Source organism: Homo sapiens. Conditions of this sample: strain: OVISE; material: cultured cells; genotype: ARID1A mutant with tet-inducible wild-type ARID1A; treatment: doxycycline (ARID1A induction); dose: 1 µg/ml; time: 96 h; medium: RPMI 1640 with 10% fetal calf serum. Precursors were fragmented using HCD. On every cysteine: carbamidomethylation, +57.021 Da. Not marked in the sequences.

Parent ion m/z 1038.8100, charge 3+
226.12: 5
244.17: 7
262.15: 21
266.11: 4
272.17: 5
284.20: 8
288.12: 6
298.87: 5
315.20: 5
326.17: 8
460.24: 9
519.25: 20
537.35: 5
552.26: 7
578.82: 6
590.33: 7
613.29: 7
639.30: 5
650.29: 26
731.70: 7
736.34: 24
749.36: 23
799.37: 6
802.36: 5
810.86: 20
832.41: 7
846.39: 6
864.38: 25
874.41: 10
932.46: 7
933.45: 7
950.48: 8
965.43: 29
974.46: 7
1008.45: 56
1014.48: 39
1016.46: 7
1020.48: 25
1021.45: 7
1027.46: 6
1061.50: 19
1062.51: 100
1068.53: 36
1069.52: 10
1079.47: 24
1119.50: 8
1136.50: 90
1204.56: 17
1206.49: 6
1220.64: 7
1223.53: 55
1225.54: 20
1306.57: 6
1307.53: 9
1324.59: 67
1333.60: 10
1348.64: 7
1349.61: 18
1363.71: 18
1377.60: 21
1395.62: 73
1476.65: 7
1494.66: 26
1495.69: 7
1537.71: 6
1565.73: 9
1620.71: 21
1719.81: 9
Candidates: {"SANPPHEFQPVESEAVATSGNTDVMQESR": "99%"}
Mass error: +2.7 ppm; Bond coverage: 16 of 28; From protein: Microtubule-actin cross-linking factor 1, isoforms 6/7 (MACF1, O94854); Location: 225-253; Neutral mass: 3113.408 Da
Identified fragments: {"226.12": "internal QP", "262.15": "y2", "288.12": "internal SEA", "326.17": "internal PVE", "519.25": "y4", "650.29": "y5", "736.34": "internal PPHEFQ", "749.36": "y6", "802.36": "b15-NH3 2+", "810.86": "b15 2+", "846.39": "y7-H2O", "864.38": "y7", "965.43": "y8", "1008.45": "b9", "1079.47": "y9", "1136.50": "y10", "1204.56": "b11", "1206.49": "y11-NH3", "1223.53": "y11", "1306.57": "y12-H2O", "1307.53": "y12-NH3", "1324.59": "y12", "1333.60": "b12", "1377.60": "y13-H2O", "1395.62": "y13", "1476.65": "y14-H2O", "1494.66": "y14", "1565.73": "y15", "1620.71": "b15", "1719.81": "b16"}